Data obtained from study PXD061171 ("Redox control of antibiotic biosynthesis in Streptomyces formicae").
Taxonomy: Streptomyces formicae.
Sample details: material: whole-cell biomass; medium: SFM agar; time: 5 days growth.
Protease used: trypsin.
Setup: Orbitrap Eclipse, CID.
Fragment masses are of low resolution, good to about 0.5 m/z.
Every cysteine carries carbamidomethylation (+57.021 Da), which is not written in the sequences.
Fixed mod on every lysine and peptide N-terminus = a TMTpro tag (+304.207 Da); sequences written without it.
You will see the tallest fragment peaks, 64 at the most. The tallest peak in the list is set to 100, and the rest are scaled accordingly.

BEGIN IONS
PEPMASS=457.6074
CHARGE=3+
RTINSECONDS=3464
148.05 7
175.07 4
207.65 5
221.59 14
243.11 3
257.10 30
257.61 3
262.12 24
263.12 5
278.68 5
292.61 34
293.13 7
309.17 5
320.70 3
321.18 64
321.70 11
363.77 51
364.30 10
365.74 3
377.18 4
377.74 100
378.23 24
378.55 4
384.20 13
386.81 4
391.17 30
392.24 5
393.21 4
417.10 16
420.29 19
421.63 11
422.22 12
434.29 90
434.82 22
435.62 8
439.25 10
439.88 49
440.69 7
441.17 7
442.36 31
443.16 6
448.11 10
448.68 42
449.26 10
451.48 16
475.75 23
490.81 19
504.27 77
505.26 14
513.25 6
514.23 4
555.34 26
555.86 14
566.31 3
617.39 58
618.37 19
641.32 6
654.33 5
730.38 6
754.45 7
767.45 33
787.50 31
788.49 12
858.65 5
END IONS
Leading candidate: HAAGLLIESR
Est. probability: 99%
Modifications: only the fixed ones | Calculated mass: 1369.8002 Da | Matched intensity: 60% | Taxon: Streptomyces formicae | Order taken from the database: none
What each peak is:
377.74	b5(2+)
434.29	b6(2+)
504.27	y4
321.18	b4(2+)
617.39	y5
292.61	b3(2+)
787.50	y7
442.36	b1
391.17	y3
257.10	b2(2+)
555.34	b8(2+)
262.12	y2
618.37	y5+i
490.81	b7(2+)
505.26	y4+i
221.59	b1(2+)
788.49	y7+i
754.45	b5
730.38	y6
513.25	b2
443.16	b1+i
641.32	b4
309.17	y5(2+)
858.65	y8
392.24	y3+i
175.07	y1
566.31	b3-H2O
365.74	y6(2+)